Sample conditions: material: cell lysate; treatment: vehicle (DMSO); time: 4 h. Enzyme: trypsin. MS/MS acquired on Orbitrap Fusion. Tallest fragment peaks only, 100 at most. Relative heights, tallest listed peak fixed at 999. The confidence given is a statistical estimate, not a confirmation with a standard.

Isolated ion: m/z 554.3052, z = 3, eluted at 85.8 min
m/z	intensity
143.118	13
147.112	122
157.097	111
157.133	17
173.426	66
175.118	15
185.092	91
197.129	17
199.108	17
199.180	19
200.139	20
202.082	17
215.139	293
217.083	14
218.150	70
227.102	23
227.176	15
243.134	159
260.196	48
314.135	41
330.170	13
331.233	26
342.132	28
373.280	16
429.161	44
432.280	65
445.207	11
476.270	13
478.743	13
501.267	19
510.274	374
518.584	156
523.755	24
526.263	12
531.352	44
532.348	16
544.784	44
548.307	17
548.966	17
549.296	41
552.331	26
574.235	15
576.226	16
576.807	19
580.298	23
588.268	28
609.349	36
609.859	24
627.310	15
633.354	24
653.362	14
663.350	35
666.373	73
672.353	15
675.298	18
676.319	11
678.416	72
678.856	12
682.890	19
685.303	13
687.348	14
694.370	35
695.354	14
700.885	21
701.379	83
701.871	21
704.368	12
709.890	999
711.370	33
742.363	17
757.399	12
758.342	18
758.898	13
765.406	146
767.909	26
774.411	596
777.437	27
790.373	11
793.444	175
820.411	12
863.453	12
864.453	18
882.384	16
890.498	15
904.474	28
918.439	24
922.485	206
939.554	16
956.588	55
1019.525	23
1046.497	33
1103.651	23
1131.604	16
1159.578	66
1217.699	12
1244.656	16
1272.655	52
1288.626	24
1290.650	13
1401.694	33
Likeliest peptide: IESNNFGIREQLLK
Estimated probability: 0.99
Molecular formula: C73H121N21O23; Matched intensity: 50%; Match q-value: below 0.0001; Neutral mass: 1659.894 Da
Annotated peaks: 147.112 y1; 199.180 int. LL-CO; 202.082 int. SN; 215.139 a2; 217.083 int. ES; 227.176 int. LL; 243.134 b2; 260.196 y2; 373.280 y3; 548.307 prec-H2O+++; 552.331 y9++; 609.349 y10++; 666.373 y11++; 700.885 y12-H2O++; 701.379 y12-NH3++; 709.890 y12++; 765.406 y13-H2O++; 774.411 y13++; 939.554 y8-NH3; 956.588 y8; 1103.651 y9; 1217.699 y10; 1288.626 b11